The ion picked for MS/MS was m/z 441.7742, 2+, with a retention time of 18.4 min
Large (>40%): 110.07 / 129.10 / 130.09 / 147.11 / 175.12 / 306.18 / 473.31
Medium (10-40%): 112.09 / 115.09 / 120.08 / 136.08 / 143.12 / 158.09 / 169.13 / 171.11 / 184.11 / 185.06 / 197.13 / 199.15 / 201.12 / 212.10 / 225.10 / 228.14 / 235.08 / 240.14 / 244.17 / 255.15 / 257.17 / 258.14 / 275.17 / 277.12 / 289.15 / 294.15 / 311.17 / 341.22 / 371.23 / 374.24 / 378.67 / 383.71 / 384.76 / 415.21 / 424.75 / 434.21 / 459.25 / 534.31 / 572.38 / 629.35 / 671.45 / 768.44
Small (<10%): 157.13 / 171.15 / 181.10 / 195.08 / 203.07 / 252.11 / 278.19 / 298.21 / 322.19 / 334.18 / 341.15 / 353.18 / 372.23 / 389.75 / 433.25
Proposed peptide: NPVVVVQK (0.99)
Modified residues: none
Formula: C40H71N11O11
Theoretical neutral mass: 881.5335 Da
Residues the ladder does not order: N1-P2
Marked peaks: 129.10 = y1-H2O, 147.11 = y1, 130.09 = y1-NH3, 473.31 = y4, 572.38 = y5, 374.24 = y3, 258.14 = y2-NH3, 275.17 = y2, 671.45 = y6, 294.15 = b3-NH3, 311.17 = b3, 184.11 = a2, 212.10 = b2, 195.08 = b2-NH3, 298.21 = int VVV

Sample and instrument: Digestion: trypsin. Which fragmentation method? HCD.